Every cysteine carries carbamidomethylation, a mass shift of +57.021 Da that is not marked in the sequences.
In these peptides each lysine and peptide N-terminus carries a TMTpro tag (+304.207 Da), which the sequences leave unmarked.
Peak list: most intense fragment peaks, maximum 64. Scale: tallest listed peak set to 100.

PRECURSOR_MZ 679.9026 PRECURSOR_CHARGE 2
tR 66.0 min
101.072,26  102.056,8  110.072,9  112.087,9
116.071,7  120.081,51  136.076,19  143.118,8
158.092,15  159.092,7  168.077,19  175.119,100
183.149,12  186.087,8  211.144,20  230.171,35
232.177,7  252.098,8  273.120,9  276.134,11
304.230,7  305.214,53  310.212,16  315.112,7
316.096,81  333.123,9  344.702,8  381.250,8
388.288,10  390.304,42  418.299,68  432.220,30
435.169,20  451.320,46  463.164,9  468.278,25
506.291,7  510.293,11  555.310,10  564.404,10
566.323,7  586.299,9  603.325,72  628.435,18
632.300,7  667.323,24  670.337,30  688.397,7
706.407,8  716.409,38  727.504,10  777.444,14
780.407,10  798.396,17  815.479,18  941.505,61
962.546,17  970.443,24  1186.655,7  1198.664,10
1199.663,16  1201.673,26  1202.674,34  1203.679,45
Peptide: LPLVAEAADR (prob. 0.99)
PTMs: only the fixed ones
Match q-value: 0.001
Measured neutral mass: 1357.791 Da
Interpreted peaks: 102.056 -> imm. E | 112.087 -> imm. R-NH3 | 158.092 -> y1-NH3 | 175.119 -> y1 | 273.120 -> y2-NH3 | 305.214 -> tag ion | 310.212 -> internal PLV | 381.250 -> internal PLVA | 390.304 -> a1 | 418.299 -> b1 | 432.220 -> y4 | 510.293 -> internal PLVAE | 628.435 -> b3 | 632.300 -> y6 | 727.504 -> b4 | 941.505 -> y9

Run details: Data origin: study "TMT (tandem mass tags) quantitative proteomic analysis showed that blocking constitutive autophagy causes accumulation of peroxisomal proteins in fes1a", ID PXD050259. Derived from Arabidopsis thaliana. Sample details: material: seedlings; medium: MS solid medium. The enzyme used for digestion was trypsin. Peptides were fragmented with HCD and the spectra were recorded on Q Exactive HF.